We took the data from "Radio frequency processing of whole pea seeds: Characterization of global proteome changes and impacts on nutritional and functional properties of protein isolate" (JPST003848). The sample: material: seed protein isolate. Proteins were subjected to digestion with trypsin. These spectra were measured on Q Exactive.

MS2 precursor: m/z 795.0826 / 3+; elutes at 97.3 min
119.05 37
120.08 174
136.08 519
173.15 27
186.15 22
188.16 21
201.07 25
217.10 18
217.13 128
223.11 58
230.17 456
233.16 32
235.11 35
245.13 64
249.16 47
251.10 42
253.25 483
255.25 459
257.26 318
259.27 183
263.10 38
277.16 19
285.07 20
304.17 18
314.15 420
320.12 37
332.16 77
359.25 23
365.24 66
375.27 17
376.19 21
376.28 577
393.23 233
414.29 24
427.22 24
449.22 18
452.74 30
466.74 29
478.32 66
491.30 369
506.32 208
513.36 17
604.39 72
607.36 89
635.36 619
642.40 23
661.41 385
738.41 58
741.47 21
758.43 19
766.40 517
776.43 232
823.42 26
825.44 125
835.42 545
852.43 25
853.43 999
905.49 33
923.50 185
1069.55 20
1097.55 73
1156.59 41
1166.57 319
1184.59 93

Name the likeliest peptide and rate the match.
[TMT6plex]-YIEMSPFSYLFDGLDK[TMT6plex]
Certainty: secure, 99%

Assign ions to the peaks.
376.28 is y1, 491.30 is y2, 604.39 is y3, 661.41 is y4, 776.43 is y5, 923.50 is y6, 393.23 is b1, 506.32 is b2, 635.36 is b3, 766.40 is b4, 853.43 is b5, 1097.55 is b7, 1184.59 is b8, 359.25 is y1-17, 758.43 is y5-18, 905.49 is y6-18, 835.42 is b5-18, 1166.57 is b8-18, 365.24 is a1, 478.32 is a2, 607.36 is a3, 738.41 is a4, 825.44 is a5, 1069.55 is a7, 1156.59 is a8, 217.10 is internal FS-18, 217.13 is internal PF-28, 223.11 is internal SY-28, 235.11 is internal FS, 245.13 is internal PF, 249.16 is internal YL-28, 251.10 is internal SY, 263.10 is internal FD, 277.16 is internal YL, 314.15 is internal SPF-18, 320.12 is internal FDG, 332.16 is internal SPF, 376.19 is internal LFD, 120.08 is immonium F, 136.08 is immonium Y, 230.17 is cleaved tag

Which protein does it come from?
dihydropyrimidinase (KIW84_020585, A0A9D4Y6S0, Pisum sativum), residues 507 to 522.

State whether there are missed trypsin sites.
Zero.

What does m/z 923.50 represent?
The annotation at m/z 923.50 is y6, which stands for the last 6 residues (FDGLDK), charge 1+.